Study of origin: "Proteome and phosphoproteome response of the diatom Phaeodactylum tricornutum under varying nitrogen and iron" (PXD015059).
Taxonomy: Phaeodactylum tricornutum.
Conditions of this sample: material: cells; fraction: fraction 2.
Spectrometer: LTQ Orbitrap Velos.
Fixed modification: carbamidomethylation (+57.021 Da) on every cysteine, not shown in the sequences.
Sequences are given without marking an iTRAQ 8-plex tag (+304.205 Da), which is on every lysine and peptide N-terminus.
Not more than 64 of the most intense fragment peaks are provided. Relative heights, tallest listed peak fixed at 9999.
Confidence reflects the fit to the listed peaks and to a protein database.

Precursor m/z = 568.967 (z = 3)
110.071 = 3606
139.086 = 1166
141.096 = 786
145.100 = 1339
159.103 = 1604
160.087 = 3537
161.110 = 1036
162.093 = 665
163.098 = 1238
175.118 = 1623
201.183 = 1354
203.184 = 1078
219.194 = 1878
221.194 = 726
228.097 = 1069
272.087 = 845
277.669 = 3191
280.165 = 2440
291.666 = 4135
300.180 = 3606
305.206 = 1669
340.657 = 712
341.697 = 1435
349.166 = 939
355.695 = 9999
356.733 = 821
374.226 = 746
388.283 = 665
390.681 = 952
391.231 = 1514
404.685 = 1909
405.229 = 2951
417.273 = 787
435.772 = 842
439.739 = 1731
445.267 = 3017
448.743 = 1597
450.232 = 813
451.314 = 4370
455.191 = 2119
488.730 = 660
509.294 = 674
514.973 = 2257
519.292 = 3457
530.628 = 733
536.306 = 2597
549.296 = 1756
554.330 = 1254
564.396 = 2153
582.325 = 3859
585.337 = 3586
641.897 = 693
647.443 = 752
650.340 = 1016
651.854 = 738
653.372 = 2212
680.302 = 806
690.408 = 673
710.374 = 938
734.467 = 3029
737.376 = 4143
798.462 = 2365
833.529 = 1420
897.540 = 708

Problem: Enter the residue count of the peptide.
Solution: The peptide has 9 residues.

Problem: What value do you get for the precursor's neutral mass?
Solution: 1703.879 Da, obtained as 3 × (m/z − 1.00728).

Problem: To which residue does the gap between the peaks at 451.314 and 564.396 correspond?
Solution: Peak-to-peak difference 113.082; matches leucine or isoleucine (L/I), residue mass 113.084.

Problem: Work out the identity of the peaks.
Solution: y1 +K 451.314, y2 +L 564.396, y4 +SM(ox) 798.462, y5 +V 897.540, b3 +S(ph)AH 680.302, b3++ 340.657, b4++ +Q 404.685, y3-CH4SO 647.443, y4-CH4SO 734.467, y4-NH3++ 391.231, y5-CH4SO 833.529, b2-H3PO4 445.267, b3-H3PO4 582.325, b3-H3PO4++ 291.666, b4-H3PO4 710.374, b4-H3PO4++ 355.695, b5-H3PO4++ 405.229, b6-H3PO4++ 448.743, b6-H2O++ 488.730, precursor-H3PO4+++ 536.306, immonium H 110.071, tag ion 305.206

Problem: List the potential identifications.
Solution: S(ph)AHQVSM(ox)LK - secure, 99%

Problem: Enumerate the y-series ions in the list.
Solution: y1, y2, y4 and y5.

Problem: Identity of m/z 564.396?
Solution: m/z 564.396 = y2; the last 2 residues (LK), charge 1+.